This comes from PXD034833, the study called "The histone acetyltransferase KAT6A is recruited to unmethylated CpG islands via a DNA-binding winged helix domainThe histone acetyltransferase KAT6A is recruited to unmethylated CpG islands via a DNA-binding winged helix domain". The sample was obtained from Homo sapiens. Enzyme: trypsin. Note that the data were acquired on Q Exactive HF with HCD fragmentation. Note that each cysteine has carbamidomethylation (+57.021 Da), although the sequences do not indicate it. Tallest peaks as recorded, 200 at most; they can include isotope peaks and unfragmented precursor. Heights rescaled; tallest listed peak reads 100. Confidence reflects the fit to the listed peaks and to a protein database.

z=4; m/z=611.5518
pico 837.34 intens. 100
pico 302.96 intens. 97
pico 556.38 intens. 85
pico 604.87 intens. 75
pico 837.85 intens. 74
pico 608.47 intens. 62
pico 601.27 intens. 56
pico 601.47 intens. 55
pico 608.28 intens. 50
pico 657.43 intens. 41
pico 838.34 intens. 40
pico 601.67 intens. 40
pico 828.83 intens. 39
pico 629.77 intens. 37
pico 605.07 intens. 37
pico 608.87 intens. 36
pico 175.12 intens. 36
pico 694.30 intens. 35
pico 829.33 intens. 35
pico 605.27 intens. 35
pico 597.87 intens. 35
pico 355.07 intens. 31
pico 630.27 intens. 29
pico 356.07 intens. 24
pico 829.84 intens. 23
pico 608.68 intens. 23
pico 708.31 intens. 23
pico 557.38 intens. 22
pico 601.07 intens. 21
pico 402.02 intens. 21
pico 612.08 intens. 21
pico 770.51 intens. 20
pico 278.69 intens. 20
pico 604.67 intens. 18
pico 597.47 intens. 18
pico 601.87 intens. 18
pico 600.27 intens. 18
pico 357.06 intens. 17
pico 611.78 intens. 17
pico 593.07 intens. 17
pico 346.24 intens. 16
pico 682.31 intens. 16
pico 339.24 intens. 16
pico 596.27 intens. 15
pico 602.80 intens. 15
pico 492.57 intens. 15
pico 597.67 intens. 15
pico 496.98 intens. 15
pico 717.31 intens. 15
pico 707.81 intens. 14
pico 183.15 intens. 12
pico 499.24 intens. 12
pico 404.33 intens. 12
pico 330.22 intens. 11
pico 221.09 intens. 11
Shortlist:
  KRDHANYEEDENGDITPIKAK (fairly high)
Chemical formula: C103H163N31O38 | Precursor error: +0.2 ppm | Matched intensity: 39% | Bond coverage: 6 of 20 | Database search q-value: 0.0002 | From protein: M-phase phosphoprotein 6 (MPHOSPH6, Q99547) | Taxon: Homo sapiens | Precursor neutral mass: 2442.178 Da
Interpreted peaks: y5++ at 278.69, int PIK at 339.24, y3 at 346.24, b8-NH3++ at 499.24, y5 at 556.38, y5 isotope at 557.38, b15+++ at 596.27, b10++ at 629.77, b10++ isotope at 630.27, y6 at 657.43, b11++ at 694.30, y7 at 770.51, b14-NH3++ at 828.83, b14-NH3++ isotope at 829.33, b14-NH3++ 2nd isotope at 829.84, b14++ at 837.34, b14++ isotope at 837.85, b14++ 2nd isotope at 838.34